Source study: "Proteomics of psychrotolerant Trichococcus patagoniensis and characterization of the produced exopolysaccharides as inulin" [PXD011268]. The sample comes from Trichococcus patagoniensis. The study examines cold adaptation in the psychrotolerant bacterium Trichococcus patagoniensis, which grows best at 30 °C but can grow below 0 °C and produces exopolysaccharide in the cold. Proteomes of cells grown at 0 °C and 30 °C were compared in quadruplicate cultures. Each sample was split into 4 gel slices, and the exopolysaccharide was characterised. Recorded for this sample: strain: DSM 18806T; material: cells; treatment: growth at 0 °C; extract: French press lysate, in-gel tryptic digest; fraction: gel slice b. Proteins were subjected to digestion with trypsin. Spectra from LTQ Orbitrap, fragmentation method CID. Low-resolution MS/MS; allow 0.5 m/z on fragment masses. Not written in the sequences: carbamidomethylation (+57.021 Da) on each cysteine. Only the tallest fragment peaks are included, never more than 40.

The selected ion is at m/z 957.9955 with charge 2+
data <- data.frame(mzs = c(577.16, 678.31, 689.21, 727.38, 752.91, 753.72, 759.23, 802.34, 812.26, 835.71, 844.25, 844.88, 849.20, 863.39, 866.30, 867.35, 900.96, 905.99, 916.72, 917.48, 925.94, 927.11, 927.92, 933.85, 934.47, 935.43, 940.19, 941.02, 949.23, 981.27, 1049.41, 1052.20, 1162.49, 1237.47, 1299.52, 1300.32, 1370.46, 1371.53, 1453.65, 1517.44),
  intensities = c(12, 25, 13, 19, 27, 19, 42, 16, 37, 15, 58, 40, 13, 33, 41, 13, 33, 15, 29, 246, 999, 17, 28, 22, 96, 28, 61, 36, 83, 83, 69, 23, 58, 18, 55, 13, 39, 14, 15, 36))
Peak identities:
ion	m/z
y5	577.16
y6 +T	678.31
y8 +GK	863.39
y9 +A	934.47
y10 +D	1049.41
y11 +I	1162.49
y12 +H	1299.52
y13 +A	1370.46
y14 +M[+15.9949]	1517.44
y14²⁺	759.23
y16²⁺ +GI	844.25
y17²⁺ +I	900.96
b8	866.30
b9 +D	981.27
b10 +A	1052.20
b12 +GK	1237.47
y9-NH3	917.48
b8 13C	867.35
y9 13C	935.43
y13 13C	1371.53
Peptide: NIGIM[+15.9949]AHIDAGKTTATER [0.99]
PTMs: oxidation on M5
Explained intensity: 40%
Bonds covered: 11 of 17
Source protein: Elongation factor G (fusA, A0A2T5IP98)
Location: 13-30
Species: Trichococcus patagoniensis
Precursor neutral mass: 1913.976 Da